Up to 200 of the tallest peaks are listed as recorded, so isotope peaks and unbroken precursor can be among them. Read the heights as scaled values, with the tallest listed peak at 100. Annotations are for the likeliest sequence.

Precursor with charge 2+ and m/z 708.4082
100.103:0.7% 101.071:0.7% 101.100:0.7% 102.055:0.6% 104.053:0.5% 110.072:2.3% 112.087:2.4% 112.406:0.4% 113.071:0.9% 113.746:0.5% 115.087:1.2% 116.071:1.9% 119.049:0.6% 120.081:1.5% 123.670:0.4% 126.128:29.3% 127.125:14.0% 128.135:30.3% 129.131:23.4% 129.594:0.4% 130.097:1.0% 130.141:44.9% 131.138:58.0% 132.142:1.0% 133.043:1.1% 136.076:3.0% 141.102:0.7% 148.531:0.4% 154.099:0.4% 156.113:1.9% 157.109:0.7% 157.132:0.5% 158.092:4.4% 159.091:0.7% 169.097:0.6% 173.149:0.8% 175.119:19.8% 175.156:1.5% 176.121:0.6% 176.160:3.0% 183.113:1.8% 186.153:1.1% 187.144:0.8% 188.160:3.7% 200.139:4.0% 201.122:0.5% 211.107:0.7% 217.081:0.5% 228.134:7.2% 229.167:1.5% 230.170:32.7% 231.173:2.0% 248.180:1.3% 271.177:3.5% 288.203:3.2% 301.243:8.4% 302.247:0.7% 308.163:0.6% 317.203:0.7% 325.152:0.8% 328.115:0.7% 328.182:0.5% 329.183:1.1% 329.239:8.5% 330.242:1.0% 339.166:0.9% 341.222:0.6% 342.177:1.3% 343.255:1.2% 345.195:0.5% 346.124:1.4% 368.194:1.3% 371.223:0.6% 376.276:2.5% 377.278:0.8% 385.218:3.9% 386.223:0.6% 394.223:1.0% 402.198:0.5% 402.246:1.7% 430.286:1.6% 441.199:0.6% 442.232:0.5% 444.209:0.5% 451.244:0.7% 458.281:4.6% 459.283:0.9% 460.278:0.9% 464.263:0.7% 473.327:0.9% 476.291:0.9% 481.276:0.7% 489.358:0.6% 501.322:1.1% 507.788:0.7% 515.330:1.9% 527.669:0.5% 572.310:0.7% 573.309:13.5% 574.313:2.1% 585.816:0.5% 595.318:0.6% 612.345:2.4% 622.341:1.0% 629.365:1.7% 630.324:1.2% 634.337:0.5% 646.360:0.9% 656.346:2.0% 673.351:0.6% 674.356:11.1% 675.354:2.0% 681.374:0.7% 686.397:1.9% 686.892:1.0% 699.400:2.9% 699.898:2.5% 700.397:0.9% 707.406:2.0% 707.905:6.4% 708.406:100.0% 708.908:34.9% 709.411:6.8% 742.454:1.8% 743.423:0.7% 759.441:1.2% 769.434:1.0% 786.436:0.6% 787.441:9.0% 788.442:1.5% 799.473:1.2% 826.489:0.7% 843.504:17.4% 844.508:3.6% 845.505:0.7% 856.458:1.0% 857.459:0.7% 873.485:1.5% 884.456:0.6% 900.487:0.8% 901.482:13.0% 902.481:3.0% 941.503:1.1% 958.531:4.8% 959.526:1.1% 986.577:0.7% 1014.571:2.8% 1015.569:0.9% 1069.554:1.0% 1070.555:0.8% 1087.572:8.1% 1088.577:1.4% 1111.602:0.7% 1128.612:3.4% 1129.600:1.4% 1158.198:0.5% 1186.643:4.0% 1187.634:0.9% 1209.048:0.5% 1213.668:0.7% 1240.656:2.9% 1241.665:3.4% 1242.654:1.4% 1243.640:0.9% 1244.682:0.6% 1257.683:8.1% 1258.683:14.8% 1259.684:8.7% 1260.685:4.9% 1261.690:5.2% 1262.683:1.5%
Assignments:
102.055	Imm-E
112.087	Imm-R-NH3
126.128	reporter
127.125	reporter
128.135	reporter
129.131	reporter
130.141	reporter
131.138	reporter
132.142	reporter iso1
157.109	y1-H2O
158.092	y1-NH3
175.119	y1
176.121	y1 iso1
200.139	internal-LN-CO
217.081	internal-DT
228.134	internal-LN
230.170	tag ion
231.173	tag ion iso1
271.177	y2-NH3
288.203	y2
301.243	a1
302.247	a1 iso1
328.115	internal-EDT-H2O
329.183	internal-TLN
329.239	b1
330.242	b1 iso1
342.177	internal-NLN
346.124	internal-EDT
385.218	y3-NH3
386.223	y3-NH3 iso1
402.246	y3
430.286	a2
444.209	internal-DTLN
458.281	b2
459.283	b2 iso1
515.330	y4
573.309	b3
574.313	b3 iso1
612.345	y5-NH3
646.360	a4
656.346	b4-H2O
674.356	b4
675.354	b4 iso1
699.400	p-H2O(2+)
699.898	p-H2O(2+) iso1
700.397	p-H2O(2+) iso2
708.406	p(2+)
708.908	p(2+) iso1
709.411	p(2+) iso2
742.454	y6
759.441	a5
769.434	b5-H2O
787.441	b5
788.442	b5 iso1
843.504	y7
844.508	y7 iso1
845.505	y7 iso2
873.485	a6
884.456	b6-NH3
901.482	b6
902.481	b6 iso1
941.503	y8-NH3
958.531	y8
959.526	y8 iso1
986.577	a7
1014.571	b7
1015.569	b7 iso1
1069.554	y9-H2O
1070.555	y9-H2O iso1
1087.572	y9
1088.577	y9 iso1
1128.612	b8
Potential peptides:
- (tmt)-VEDTLNLNLR - 99%
Mods: a TMT 6/10/11-plex tag on the N-terminus
Chemical formula: C58[13C]4H107N16[15N]O20
Monoisotopic mass: 1414.7983 Da
Mass error: +2.5 ppm
Cleavages seen: 9 of 9
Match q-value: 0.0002
Order taken from the database: none

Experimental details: Organism(s): Canis lupus familiaris. Lithium-heparin plasma; BCA, reduction (DTT), alkylation (IAA), acetone precipitation, trypsin digestion; TMT sixplex labelling with pooled internal standard at 126; nanoLC C18 50 cm, 120 min gradient; Q Exactive Plus DDA Top8 positive mode, HCD. Conditions of this sample: material: blood plasma. Enzyme used for proteolysis: trypsin. The instrument used was Q Exactive Plus.